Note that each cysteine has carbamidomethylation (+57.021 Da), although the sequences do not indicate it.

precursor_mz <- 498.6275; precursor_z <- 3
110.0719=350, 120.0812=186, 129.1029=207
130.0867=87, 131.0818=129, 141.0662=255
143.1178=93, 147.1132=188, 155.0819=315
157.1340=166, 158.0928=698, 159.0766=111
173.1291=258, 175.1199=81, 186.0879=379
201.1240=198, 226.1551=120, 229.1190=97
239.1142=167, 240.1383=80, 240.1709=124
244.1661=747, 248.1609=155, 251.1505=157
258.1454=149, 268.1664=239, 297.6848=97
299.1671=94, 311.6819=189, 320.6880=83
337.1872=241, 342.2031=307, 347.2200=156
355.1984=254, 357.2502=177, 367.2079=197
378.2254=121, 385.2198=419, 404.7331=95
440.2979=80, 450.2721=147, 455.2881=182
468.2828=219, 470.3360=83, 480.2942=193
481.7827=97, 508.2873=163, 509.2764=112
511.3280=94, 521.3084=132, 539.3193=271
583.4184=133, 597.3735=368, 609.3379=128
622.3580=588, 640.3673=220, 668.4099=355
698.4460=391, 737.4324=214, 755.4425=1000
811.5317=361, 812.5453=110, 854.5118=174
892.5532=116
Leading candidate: PGISLATVSAVLHTK (secure, 99%)
Formula: C67H116N18O20
Mass error: -0.4 ppm
Share of listed intensity explained: 59%
Bonds covered: 12 of 14
Taxon: Homo sapiens
Residues whose order the peaks leave open: P1-G2, V11-L12
Peak assignments: 110.0719 imm(H), 129.1029 y1-H2O+, 130.0867 y1-NH3+, 131.0818 int SA-CO, 141.0662 int SA-H2O, 147.1132 y1+, 155.0819 b2+, 159.0766 int SA, 173.1291 int IS-CO, 201.1240 int IS, 239.1142 int HT, 240.1709 a3+, 248.1609 y2+, 251.1505 int LH, 258.1454 int GIS, 268.1664 b3+, 337.1872 b4-H2O+, 355.1984 b4+, 367.2079 y3-H2O+, 378.2254 y7++, 385.2198 y3+, 450.2721 b5-H2O+, 468.2828 b5+, 480.2942 y4-H2O+, 511.3280 a6+, 521.3084 b6-H2O+, 539.3193 b6+, 597.3735 y5+, 622.3580 b7-H2O+, 640.3673 b7+, 668.4099 y6+, 737.4324 y7-H2O+, 755.4425 y7+, 854.5118 y8+

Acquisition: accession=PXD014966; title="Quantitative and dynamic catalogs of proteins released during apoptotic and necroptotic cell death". Organism: Homo sapiens. Conditions of this sample: time: 7 h; method: label-free. Proteolytic enzyme: trypsin. The spectra were recorded with HCD fragmentation.